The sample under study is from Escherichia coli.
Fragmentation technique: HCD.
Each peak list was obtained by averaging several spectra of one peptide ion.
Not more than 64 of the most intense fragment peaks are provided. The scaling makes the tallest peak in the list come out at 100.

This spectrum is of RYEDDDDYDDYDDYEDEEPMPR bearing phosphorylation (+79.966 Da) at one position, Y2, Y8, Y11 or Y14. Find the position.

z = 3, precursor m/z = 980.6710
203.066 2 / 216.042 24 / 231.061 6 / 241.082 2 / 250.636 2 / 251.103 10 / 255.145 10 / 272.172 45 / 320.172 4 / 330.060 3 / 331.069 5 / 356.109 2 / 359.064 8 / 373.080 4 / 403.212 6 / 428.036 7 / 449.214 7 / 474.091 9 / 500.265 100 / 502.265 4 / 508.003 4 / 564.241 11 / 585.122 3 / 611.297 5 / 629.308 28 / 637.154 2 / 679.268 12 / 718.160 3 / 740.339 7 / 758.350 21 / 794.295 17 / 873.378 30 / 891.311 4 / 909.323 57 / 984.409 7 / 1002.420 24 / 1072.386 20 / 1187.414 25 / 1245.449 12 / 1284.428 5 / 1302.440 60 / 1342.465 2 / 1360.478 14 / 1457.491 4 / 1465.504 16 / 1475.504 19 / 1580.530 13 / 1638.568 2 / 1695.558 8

The location is Y14: RYEDDDDYDDYDDY[Phospho]EDEEPMPR. y10 at 1360.478, b11 at 1465.504 and y11 at 1475.504 can be explained by Y14 but not by Y11. b8 at 1072.386, b9 at 1187.414 and y11 at 1475.504 can be matched with the modification on Y14, but not with it on Y8. Fits Y14, not Y2: b7 at 909.323, b9 at 1187.414 and b10 at 1302.440.

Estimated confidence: firm, 99%
Fragment ions:
- internal DD-CO, 203.066
- imm(Y(ph)), 216.042
- internal DD, 231.061
- y4^2+, 250.636
- y2-NH3, 255.145
- y2, 272.172
- b2, 320.172
- internal DY[Phospho]-CO, 331.069
- internal DY[Phospho], 359.064
- internal Y[Phospho]E, 373.080
- y3, 403.212
- b3, 449.214
- internal DDY[Phospho], 474.091
- y4, 500.265
- b4, 564.241
- y5-H2O, 611.297
- y5, 629.308
- internal YDDY[Phospho], 637.154
- b5, 679.268
- y6-H2O, 740.339
- y6, 758.350
- b6, 794.295
- y7, 873.378
- b7-H2O, 891.311
- b7, 909.323
- y8-H2O, 984.409
- y8, 1002.420
- b8, 1072.386
- b9, 1187.414
- y9, 1245.449
- b10-H2O, 1284.428
- b10, 1302.440
- y10-H2O, 1342.465
- y10, 1360.478
- y11-H2O, 1457.491
- b11, 1465.504
- y11, 1475.504
- b12, 1580.530
- y12, 1638.568
- b13, 1695.558